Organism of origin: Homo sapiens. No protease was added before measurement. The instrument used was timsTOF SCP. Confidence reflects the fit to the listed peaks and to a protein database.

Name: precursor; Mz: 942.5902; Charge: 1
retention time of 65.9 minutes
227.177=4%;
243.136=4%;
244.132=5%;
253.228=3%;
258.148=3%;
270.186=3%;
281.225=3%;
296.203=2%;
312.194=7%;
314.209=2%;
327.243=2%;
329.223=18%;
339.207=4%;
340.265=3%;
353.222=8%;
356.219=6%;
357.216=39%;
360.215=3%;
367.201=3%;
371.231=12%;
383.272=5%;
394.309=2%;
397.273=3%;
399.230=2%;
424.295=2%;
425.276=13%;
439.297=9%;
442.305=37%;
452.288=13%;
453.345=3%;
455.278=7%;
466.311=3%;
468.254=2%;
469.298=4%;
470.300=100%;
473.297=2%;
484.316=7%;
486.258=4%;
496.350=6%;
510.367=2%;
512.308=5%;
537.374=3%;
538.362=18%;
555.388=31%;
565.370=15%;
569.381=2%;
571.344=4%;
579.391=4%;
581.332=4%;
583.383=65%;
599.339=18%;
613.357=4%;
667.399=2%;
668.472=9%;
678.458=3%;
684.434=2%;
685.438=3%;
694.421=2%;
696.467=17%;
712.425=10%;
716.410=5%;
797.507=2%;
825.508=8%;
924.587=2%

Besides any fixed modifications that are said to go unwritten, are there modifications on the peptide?
None to report.

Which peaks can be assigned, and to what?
{"360.215": "y3", "473.297": "y4", "227.177": "b2", "314.209": "b3", "371.231": "b4", "470.300": "b5", "583.383": "b6", "696.467": "b7", "825.508": "b8", "353.222": "b4-H2O", "452.288": "b5-H2O", "565.370": "b6-H2O", "678.458": "b7-H2O", "442.305": "a5", "555.388": "a6", "668.472": "a7", "797.507": "a8", "924.587": "p-H2O", "243.136": "internal LE", "244.132": "internal SGV", "258.148": "internal LSG", "270.186": "internal GVI", "356.219": "internal ILE", "357.216": "internal LSGV", "383.272": "internal GVIL"}

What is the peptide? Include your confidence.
{"ILSGVILEV": 0.98}

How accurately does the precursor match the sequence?
The calculated m/z comes out at 942.5870, for an error of +3.4 ppm.

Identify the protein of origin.
Cytoglobin (CYGB, Q8WWM9), residues 126 to 134.

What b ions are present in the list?
b2, b3, b4, b5, b6, b7 and b8.